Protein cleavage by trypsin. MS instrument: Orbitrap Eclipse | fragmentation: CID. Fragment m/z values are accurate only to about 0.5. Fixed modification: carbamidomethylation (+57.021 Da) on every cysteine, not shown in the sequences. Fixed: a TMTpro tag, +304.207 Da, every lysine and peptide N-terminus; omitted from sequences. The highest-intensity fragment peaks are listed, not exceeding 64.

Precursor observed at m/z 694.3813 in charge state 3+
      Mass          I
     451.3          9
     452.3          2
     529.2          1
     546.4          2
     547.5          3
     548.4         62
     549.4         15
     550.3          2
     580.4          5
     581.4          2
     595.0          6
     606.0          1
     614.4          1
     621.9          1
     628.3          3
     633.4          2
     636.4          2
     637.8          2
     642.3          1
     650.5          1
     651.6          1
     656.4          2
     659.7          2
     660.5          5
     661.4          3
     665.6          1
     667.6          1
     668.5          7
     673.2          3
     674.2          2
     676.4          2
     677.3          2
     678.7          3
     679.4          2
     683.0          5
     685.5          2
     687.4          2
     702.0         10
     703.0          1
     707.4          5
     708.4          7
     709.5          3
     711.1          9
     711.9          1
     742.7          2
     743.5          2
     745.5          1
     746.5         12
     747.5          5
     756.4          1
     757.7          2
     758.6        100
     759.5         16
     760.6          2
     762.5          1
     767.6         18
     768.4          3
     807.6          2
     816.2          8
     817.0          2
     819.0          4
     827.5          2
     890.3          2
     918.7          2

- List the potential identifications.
  MAEAPPSEAMTLPK (99%)

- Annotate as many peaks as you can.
  y1	451.3
y2	548.4
y7^2+	547.5
b4	707.4
b11^2+	711.1
b12^2+	767.6
b11-H2O^2+	702.0
b12-H2O^2+	758.6
y1 iso1	452.3
y2 iso1	549.4

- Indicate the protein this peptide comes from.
  Microtubule-associated protein 2 (MAP2, P11137), residues 379 to 392.

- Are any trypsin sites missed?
  No missed cleavages.